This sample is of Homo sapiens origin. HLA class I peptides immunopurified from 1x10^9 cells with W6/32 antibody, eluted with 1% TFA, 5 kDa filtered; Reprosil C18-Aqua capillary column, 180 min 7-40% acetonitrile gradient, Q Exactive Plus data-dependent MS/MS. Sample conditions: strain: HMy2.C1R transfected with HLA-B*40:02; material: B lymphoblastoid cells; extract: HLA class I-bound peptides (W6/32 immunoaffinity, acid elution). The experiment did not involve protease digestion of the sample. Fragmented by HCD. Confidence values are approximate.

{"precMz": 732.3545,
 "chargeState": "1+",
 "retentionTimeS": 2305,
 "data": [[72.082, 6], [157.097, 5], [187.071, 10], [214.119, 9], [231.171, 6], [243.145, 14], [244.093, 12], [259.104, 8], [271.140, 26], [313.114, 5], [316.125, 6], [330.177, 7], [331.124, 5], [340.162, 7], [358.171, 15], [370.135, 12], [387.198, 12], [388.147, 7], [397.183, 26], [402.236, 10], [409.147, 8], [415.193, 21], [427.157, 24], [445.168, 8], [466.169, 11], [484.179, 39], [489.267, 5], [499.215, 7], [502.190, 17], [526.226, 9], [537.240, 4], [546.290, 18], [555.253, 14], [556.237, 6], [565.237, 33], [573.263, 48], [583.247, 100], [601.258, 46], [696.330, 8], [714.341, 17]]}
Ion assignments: y2 +VL at 231.171, y5 +GGG at 402.236, y6 +S at 489.267, y7 +G at 546.290, b2 +GE at 187.071, b3 +G at 244.093, b4 +S at 331.124, b5 +G at 388.147, b6 +G at 445.168, b7 +G at 502.190, b8 +V at 601.258, b4-18 at 313.114, b5-18 at 370.135, b6-18 at 427.157, b7-18 at 484.179, b8-18 at 583.247, a8 at 573.263, parent-18 at 714.341, int GV at 157.097, int GGV at 214.119, int GSGG at 259.104, int GGGV at 271.140, immonium V at 72.082
Assignment: GEGSGGGVL
Assignment confidence: 99%
Lower-ranked matches: none
Mods: none; Formula: C29H49N9O13; Calculated monoisotopic mass: 731.3450 Da; Error: +3.1 ppm; Matched intensity: 68%; Bond coverage: 7 of 8; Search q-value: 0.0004; From protein: Zinc finger protein 398 (ZNF398, Q8TD17); Residues: 634-642; Species: Homo sapiens; Measured neutral mass: 731.347 Da